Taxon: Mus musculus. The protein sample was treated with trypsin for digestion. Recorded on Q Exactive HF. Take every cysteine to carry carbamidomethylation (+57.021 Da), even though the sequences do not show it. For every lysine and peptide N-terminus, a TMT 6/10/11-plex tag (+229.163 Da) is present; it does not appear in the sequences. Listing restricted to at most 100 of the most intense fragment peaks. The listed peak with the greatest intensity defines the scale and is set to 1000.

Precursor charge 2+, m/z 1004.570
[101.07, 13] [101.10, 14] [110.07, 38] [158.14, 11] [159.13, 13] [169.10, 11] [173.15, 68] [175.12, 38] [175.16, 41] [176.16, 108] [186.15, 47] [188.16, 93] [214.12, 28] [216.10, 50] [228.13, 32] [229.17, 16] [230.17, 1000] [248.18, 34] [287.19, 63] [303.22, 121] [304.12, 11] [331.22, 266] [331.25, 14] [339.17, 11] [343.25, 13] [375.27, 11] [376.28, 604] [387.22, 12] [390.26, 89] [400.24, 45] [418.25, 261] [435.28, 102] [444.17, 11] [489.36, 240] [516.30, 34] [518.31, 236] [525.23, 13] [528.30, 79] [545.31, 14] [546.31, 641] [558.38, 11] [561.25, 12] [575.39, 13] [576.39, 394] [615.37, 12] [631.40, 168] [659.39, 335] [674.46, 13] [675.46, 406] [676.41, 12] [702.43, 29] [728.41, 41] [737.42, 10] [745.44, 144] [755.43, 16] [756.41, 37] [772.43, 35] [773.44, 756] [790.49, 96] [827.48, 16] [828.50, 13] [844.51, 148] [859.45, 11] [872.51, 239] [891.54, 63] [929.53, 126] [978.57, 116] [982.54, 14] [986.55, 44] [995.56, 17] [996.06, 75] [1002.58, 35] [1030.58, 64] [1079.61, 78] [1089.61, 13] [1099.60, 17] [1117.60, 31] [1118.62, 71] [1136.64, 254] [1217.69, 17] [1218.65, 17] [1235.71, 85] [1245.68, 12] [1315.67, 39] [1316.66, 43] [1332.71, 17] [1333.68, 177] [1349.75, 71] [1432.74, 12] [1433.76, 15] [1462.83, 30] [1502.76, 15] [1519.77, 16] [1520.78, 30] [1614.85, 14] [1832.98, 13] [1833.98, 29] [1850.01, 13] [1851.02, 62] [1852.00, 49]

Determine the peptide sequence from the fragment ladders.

The precursor has m/z 1004.570 and charge 2+, which gives a neutral mass of 2007.125 Da.

Stepping through the y ions from the C-terminus, beginning from water plus a proton (19.018):
y1 376.28: +357.26 = K(+229.16)
y2 489.36: +113.08 = L/I
y3 576.39: +87.03 = S
y4 675.46: +99.07 = V
y5 790.49: +115.03 = D
y6 891.54: +101.05 = T
y7 978.57: +87.03 = S
y8 1079.61: +101.04 = T
y9 1136.64: +57.03 = G
y10 1235.71: +99.07 = V
y11 1349.75: +114.04 = N
y12 1462.83: +113.08 = L/I
How far from the last y ion to MH+? 545.30 = a mass that would fit C(+57.02) + R, after taking off the terminal +229.16

b series (read from the N-terminus; start 1.007, a proton):
b1 331.22: +330.21 = T with the terminal +229.16
b2 418.25: +87.03 = S
b3 546.31: +128.06 = Q
b4 659.39: +113.08 = L/I
b5 773.44: +114.05 = N
b6 872.51: +99.07 = V
b7 929.53: +57.02 = G
b8 1030.58: +101.05 = T
b9 1117.60: +87.02 = S
b10 1218.65: +101.05 = T
b11 1333.68: +115.03 = D
b12 1432.74: +99.06 = V
Remaining mass between the last b ion and MH+ - H2O: 557.38 = a stretch of undetermined residues

Matched to TSQLNVGTSTDVSLK, 2007.125 Da calc. The mass differences alone cannot distinguish L from I.

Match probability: 99%
Labelled peaks: immonium Q 101.07; int(NV) 214.12; int(SQ) 216.10; int(LN) 228.13; whole tag 230.17; a1 303.22; int(STD) 304.12; b1 331.22; y1 376.28; a2 390.26; b2-H2O 400.24; b2 418.25; y2 489.36; a3 518.31; b3-H2O 528.30; b3 546.31; y3-H2O 558.38; y3 576.39; a4 631.40; b4 659.39; y4 675.46; a5 745.44; b5-H2O 755.43; b5-NH3 756.41; b5 773.44; y5 790.49; a6 844.51; b6 872.51; y6 891.54; b7 929.53; y7 978.57; p-H2O 2+ 995.56; p-NH3 2+ 996.06; a8 1002.58; b8 1030.58; y8 1079.61; a9 1089.61; b9-H2O 1099.60; b9 1117.60; y9-H2O 1118.62; y9 1136.64; y10-H2O 1217.69; b10 1218.65; y10 1235.71; b11-H2O 1315.67; b11-NH3 1316.66; b11 1333.68; y11 1349.75; b12 1432.74; y12 1462.83; b13-NH3 1502.76; b14-H2O 1614.85